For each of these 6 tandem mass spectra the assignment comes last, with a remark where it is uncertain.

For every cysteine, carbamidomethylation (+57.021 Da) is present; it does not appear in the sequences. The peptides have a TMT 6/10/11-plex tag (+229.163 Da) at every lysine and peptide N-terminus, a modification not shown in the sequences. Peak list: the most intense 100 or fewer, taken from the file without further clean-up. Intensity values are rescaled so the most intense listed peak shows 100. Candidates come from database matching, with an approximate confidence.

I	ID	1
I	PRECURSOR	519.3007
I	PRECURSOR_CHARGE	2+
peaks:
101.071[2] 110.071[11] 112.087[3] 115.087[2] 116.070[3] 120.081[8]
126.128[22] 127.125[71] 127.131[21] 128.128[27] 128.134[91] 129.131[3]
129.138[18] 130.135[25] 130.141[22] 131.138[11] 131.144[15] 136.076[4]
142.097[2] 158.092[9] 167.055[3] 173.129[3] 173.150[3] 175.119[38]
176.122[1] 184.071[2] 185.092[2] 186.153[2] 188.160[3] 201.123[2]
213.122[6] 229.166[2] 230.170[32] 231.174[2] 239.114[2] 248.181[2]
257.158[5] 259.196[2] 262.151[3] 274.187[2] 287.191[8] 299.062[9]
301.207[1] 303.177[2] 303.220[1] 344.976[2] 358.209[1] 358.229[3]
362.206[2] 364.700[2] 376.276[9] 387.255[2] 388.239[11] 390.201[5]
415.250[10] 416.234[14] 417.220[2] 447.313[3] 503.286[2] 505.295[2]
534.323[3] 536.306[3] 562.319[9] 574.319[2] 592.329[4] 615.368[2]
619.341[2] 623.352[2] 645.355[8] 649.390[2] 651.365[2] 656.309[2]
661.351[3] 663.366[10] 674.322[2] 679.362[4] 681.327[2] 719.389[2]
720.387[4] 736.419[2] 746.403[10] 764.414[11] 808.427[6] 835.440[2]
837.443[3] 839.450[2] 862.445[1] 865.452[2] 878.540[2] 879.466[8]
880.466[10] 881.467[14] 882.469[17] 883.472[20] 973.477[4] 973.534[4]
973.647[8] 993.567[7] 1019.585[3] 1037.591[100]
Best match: GQFTTVR
Probability correct: 70%
Lower-ranked matches: other (30%)
Assigned peaks: 1037.591 -> precursor | 128.134 -> tag reporter | 127.125 -> tag reporter | 175.119 -> y1 | 230.170 -> tag ion | 128.128 -> tag reporter | 130.135 -> tag reporter | 130.141 -> tag reporter | 126.128 -> tag reporter | 127.131 -> tag reporter | 129.138 -> tag reporter | 131.144 -> tag reporter | 764.414 -> b5 | 131.138 -> tag reporter | 746.403 -> b5-H2O | 663.366 -> b4 | 415.250 -> b2 | 562.319 -> b3 | 158.092 -> y1-NH3 | 120.081 -> imm(F) | 287.191 -> b1 | 645.355 -> b4-H2O | 257.158 -> y2-NH3 | 112.087 -> imm(R-NH3) | 534.323 -> a3 | 129.131 -> tag reporter | 736.419 -> a5 | 387.255 -> a2 | 274.187 -> y2 | 101.071 -> imm(Q) | 623.352 -> y5 | 231.174 -> tag ion M+1 | 259.196 -> a1 | 303.177 -> y5-H2O²⁺ | 358.209 -> y3-NH3 | 176.122 -> y1 M+1

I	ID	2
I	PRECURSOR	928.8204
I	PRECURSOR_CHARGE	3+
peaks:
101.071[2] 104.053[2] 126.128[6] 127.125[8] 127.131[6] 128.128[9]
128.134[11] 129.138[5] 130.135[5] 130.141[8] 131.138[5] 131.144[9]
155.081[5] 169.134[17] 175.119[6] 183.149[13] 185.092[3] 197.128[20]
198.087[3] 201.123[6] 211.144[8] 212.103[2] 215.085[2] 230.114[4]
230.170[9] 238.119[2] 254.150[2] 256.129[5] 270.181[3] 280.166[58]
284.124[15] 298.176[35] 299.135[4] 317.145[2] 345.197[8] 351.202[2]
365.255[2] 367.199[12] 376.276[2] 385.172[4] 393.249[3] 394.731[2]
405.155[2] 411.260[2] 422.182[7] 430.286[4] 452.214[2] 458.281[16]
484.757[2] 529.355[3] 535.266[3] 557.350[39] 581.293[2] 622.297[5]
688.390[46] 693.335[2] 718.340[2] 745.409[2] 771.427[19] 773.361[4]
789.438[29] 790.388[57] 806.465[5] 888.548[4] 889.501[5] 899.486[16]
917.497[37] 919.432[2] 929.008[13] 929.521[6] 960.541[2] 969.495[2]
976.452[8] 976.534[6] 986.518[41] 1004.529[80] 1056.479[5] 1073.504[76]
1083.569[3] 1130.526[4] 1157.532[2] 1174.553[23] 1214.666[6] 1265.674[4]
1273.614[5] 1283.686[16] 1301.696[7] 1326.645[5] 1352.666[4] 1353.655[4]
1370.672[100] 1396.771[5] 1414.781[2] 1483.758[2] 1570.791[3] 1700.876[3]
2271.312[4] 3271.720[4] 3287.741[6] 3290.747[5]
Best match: unidentified

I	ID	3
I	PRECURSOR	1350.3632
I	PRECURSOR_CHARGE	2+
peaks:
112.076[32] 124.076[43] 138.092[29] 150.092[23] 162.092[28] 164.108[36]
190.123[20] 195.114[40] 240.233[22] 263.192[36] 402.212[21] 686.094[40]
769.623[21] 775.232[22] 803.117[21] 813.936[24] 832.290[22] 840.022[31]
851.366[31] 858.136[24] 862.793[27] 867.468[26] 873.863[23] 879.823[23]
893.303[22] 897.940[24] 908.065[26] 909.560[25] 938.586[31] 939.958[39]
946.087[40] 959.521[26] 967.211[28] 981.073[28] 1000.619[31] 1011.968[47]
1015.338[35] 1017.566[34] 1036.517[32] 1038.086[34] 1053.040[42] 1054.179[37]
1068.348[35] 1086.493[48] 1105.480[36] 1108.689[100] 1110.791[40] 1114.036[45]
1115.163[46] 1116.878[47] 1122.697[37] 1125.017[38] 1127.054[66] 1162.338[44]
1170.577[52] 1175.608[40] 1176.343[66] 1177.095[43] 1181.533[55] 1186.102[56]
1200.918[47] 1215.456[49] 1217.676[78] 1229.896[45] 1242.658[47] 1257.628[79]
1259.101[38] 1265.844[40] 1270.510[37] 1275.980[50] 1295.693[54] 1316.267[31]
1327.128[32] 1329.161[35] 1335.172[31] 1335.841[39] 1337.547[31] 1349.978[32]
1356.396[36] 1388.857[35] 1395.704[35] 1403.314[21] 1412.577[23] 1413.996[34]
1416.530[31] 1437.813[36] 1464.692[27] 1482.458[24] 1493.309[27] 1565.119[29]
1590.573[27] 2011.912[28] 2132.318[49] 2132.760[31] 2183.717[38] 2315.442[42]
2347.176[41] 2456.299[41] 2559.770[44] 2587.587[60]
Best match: no confident match

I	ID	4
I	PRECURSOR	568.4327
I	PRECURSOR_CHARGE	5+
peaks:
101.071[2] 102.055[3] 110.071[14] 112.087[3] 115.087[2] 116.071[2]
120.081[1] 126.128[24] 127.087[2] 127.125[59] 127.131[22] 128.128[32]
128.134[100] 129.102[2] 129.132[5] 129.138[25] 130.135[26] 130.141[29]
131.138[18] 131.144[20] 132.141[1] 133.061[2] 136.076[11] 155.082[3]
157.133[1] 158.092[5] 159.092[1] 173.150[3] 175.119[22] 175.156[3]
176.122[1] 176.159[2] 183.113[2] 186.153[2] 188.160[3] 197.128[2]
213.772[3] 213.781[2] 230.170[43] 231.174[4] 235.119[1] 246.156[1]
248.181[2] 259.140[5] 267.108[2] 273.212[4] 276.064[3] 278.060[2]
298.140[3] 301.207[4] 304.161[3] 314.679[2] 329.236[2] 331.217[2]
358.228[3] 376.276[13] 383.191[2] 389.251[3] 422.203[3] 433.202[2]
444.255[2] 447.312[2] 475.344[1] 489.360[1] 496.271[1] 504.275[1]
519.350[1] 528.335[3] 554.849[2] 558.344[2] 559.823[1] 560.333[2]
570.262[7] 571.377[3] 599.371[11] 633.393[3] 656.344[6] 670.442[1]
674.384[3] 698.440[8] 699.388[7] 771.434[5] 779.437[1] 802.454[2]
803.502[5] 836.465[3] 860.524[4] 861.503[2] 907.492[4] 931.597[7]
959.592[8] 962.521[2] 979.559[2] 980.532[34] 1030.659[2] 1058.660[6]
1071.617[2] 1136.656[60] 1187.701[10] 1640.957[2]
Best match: none found

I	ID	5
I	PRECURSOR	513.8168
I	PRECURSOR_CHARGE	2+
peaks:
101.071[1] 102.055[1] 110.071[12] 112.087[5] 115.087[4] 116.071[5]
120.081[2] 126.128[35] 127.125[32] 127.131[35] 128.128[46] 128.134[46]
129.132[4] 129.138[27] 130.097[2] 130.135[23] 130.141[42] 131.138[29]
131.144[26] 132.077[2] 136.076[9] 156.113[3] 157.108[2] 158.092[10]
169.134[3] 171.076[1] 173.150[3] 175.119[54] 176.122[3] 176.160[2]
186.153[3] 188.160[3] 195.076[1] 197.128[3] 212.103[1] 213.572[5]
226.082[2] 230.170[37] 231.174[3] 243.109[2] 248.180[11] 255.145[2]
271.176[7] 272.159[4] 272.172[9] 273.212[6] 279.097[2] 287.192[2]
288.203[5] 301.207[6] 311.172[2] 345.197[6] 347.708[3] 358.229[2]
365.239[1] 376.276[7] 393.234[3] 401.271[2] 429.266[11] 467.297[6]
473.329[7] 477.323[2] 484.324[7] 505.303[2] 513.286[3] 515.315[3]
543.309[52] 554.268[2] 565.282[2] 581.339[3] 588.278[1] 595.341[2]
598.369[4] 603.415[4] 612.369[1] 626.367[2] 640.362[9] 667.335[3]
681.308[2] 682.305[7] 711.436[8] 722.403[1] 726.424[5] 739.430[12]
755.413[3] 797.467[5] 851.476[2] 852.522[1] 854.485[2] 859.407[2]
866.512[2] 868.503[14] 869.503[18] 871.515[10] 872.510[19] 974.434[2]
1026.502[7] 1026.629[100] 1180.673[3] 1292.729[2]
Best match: AQNPVLR
Probability correct: 75%
Lower-ranked matches: other (25%)
Assigned peaks: 1026.629 -> precursor | 175.119 -> y1 | 543.309 -> b3 | 128.128 -> tag reporter | 128.134 -> tag reporter | 130.141 -> tag reporter | 230.170 -> tag ion | 126.128 -> tag reporter | 127.131 -> tag reporter | 127.125 -> tag reporter | 131.138 -> tag reporter | 129.138 -> tag reporter | 131.144 -> tag reporter | 130.135 -> tag reporter | 739.430 -> b5 | 429.266 -> b2 | 158.092 -> y1-NH3 | 640.362 -> b4 | 711.436 -> a5 | 484.324 -> y4 | 271.176 -> y2-NH3 | 301.207 -> b1 | 273.212 -> a1 | 467.297 -> y4-NH3 | 726.424 -> y6 | 288.203 -> y2 | 112.087 -> imm(R-NH3) | 598.369 -> y5 | 129.132 -> tag reporter | 231.174 -> tag ion M+1 | 176.122 -> y1 M+1 | 581.339 -> y5-NH3 | 311.172 -> int NPV | 157.108 -> y1-H2O | 401.271 -> a2 | 505.303 -> precursor-NH3²⁺ | 612.369 -> a4 | 852.522 -> b6 | 722.403 -> b5-NH3 | 101.071 -> imm(Q)

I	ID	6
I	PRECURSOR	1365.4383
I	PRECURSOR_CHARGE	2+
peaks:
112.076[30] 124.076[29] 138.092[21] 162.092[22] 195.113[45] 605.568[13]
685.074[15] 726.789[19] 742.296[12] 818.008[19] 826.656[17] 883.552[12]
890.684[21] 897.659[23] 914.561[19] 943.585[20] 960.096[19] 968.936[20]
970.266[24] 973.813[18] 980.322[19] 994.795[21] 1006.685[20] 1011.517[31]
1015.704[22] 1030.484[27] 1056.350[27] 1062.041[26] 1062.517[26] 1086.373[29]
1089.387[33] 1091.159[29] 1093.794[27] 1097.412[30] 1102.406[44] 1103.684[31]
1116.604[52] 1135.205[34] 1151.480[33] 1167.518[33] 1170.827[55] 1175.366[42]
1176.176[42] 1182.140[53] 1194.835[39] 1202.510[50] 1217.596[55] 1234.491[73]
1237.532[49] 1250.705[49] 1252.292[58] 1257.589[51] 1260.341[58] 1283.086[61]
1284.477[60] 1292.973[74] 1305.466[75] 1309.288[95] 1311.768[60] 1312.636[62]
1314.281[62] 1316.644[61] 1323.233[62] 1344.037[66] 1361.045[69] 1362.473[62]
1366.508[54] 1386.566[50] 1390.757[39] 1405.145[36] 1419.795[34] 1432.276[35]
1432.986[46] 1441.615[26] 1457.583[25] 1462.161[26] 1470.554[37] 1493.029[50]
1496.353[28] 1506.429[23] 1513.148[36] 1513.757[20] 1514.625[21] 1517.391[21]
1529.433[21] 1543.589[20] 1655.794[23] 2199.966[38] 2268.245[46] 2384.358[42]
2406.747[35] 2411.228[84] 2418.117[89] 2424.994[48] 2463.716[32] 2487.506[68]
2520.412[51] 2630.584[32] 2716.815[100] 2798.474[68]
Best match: unidentified

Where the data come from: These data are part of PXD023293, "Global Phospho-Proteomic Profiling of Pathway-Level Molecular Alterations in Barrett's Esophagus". Taxon: Homo sapiens. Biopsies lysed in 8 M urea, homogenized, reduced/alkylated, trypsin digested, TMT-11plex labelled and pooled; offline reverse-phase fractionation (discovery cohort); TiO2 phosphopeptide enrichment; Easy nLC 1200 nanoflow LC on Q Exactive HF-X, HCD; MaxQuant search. The proteins were cleaved with trypsin. For these measurements the instrument was Q Exactive HF-X. Multiply charged fragments may be listed at their singly charged m/z, since the data were charge-deconvoluted.